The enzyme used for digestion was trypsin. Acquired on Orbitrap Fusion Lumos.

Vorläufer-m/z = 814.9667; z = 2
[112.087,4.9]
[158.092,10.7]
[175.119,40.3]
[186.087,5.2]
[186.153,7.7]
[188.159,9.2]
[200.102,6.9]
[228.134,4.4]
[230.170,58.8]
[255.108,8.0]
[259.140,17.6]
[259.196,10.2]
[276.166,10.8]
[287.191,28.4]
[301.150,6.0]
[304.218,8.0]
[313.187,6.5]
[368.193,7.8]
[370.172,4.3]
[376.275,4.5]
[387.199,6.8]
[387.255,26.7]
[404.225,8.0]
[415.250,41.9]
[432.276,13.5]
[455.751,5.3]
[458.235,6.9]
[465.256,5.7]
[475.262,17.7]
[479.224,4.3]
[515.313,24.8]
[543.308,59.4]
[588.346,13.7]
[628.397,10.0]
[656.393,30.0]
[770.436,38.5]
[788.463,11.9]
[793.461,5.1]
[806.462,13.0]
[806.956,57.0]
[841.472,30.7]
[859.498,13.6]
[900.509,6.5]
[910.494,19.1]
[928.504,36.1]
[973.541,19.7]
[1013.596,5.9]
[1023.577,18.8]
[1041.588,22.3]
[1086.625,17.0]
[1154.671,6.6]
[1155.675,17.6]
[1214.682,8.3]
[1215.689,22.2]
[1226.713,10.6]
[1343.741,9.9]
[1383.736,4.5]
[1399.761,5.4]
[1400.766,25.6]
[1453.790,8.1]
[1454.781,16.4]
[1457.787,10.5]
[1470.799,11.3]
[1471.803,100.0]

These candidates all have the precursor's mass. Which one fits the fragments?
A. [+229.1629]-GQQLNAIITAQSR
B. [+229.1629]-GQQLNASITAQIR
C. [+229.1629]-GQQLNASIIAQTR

[+229.1629]-GQQLNASIIAQTR, option C.

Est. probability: 0.99
Matched peaks: b3 = 543.308 | intact tag = 230.170 | b2 = 415.250 | y1 = 175.119 | b5 = 770.436 | b7 = 928.504 | b6 = 841.472 | b4 = 656.393 | b1 = 287.191 | a2 = 387.255 | a3 = 515.313 | b8 = 1041.588 | y9 = 973.541 | b7-H2O = 910.494 | b8-H2O = 1023.577 | y4 = 475.262 | y2-NH3 = 259.140 | y10 = 1086.625 | y5 = 588.346 | y8 = 859.498 | y7 = 788.463 | y2 = 276.166 | y1-NH3 = 158.092 | a1 = 259.196 | a4 = 628.397 | y11 = 1214.682 | y3 = 404.225 | internal AQ = 200.102 | y4-NH3 = 458.235 | y3-NH3 = 387.199 | b9 = 1154.671 | internal IAQ = 313.187 | a7 = 900.509 | internal AQT = 301.150 | a8 = 1013.596 | internal NA = 186.087 | imm(R-NH3) = 112.087 | internal LN = 228.134